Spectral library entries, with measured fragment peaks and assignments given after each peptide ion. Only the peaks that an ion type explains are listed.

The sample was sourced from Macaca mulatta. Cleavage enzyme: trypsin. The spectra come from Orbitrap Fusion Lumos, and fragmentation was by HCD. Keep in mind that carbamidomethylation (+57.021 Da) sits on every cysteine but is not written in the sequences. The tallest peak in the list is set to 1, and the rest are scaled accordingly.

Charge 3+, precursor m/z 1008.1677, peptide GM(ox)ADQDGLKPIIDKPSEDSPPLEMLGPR
- 205.064 | 0.21 "b2"
- 276.102 | 0.08 "b3"
- 329.194 | 0.10 "y3"
- 391.129 | 0.09 "b4"
- 429.163 | 0.12 "int. PSED"
- 430.160 | 0.09 "int. ADQD"
- 439.253 | 0.12 "int. PIID"
- 505.280 | 0.27 "y9++"
- 516.194 | 0.10 "int. PSEDS"
- 567.352 | 0.19 "int. PIIDK"
- 573.324 | 0.17 "y5"
- 762.875 | 0.20 "y14++"
- 804.321 | 0.10 "b8"
- 826.922 | 0.19 "y15++"
- 912.498 | 0.36 "y8"
- 986.840 | 0.19 "precursor-CH4SO+++"
- 987.169 | 0.40 "precursor-CH4SO+++ isotope"
- 1046.044 | 0.35 "y19++"
- 1096.582 | 0.68 "y10"
- 1110.099 | 0.13 "y20++"
- 1195.136 | 0.15 "y22++"
- 1211.613 | 0.33 "y11"
- 1252.658 | 0.09 "y23++"
- 1255.634 | 0.11 "b12"
- 1306.665 | 0.10 "b13-CH4SO"
- 1340.649 | 0.10 "y12"
- 1370.658 | 0.12 "b13"
- 1427.685 | 0.28 "y13"
- 1498.763 | 0.09 "b14"
- 1524.736 | 1.00 "y14"
Match probability: 0.99